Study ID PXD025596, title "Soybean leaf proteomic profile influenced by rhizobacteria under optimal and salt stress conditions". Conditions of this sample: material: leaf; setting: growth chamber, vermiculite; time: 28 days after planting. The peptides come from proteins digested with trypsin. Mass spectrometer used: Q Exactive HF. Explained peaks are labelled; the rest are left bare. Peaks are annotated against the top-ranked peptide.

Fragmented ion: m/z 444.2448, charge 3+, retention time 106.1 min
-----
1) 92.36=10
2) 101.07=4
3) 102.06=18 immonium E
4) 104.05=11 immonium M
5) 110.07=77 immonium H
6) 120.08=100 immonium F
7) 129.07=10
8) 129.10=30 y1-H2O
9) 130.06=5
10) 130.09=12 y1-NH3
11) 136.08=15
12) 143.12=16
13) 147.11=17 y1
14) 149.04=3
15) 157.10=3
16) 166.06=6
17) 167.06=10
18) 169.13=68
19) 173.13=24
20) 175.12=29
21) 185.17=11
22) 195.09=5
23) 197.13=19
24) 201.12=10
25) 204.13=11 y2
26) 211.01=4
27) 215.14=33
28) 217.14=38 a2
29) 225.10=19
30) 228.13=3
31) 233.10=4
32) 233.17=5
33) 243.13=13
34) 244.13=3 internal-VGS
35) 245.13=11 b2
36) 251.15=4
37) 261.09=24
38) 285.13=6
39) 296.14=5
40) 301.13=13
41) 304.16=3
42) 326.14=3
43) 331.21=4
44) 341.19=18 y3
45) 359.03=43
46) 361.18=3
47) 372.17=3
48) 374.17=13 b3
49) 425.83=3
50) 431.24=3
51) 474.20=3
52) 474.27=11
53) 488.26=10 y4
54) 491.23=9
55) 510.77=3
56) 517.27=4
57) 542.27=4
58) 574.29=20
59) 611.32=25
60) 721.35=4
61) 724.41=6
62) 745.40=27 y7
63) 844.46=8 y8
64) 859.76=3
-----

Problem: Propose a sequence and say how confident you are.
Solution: LMEIVGSIFHGK
P(correct): 99%

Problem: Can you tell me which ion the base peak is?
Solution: The identity of the m/z 120.08 peak is immonium F: the immonium ion of phenylalanine.

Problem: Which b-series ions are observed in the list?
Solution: b2 and b3.